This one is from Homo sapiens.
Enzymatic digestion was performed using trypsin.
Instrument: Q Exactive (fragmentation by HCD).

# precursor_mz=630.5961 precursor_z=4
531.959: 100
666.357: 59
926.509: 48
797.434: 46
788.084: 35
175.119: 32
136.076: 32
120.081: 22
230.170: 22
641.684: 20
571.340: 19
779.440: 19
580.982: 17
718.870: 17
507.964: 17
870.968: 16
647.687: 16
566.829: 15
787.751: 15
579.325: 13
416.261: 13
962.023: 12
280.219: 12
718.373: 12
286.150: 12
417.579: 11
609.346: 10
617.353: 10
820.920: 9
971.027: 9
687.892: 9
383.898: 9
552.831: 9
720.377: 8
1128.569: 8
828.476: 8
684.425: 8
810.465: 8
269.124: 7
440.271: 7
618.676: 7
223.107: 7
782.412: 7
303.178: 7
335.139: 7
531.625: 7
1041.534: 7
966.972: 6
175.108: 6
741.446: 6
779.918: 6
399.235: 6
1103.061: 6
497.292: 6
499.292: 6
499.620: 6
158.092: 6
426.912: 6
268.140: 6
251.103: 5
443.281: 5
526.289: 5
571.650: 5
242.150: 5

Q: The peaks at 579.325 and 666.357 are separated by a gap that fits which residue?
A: Difference 87.032, in line with serine (S) (residue mass 87.032).

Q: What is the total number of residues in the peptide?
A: 17 amino acid residues.

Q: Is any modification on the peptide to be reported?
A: Yes. Modification entry: a TMT 6/10/11-plex tag on the N-terminus and a TMT 6/10/11-plex tag on K1.

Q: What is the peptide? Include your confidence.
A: [TMT6plex]-K[TMT6plex]YEGGRELSDFISYLQR (very strong, 99%)

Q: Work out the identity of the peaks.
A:
m/z 120.081: Imm-F
m/z 136.076: Imm-Y
m/z 158.092: y1-NH3
m/z 175.119: y1
m/z 223.107: int SY-CO
m/z 230.170: intact tag
m/z 242.150: int LQ
m/z 251.103: int SY
m/z 286.150: y2-NH3
m/z 303.178: y2
m/z 383.898: b6^3
m/z 399.235: y3-NH3
m/z 416.261: y3
m/z 426.912: b7^3
m/z 440.271: b3^2
m/z 497.292: b5^2
m/z 531.959: b10^3
m/z 566.829: b6-NH3^2
m/z 579.325: y4
m/z 580.982: b11^3
m/z 618.676: b12^3
m/z 647.687: b13^3
m/z 666.357: y5
m/z 687.892: b8-NH3^2
m/z 779.440: y6
m/z 797.434: b10^2
m/z 820.920: y14^2
m/z 870.968: b11^2
m/z 926.509: y7
m/z 962.023: b13-H2O^2
m/z 966.972: y16^2
m/z 971.027: b13^2
m/z 1041.534: y8
m/z 1128.569: y9

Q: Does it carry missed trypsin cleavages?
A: 2 skipped, after K1 and R6.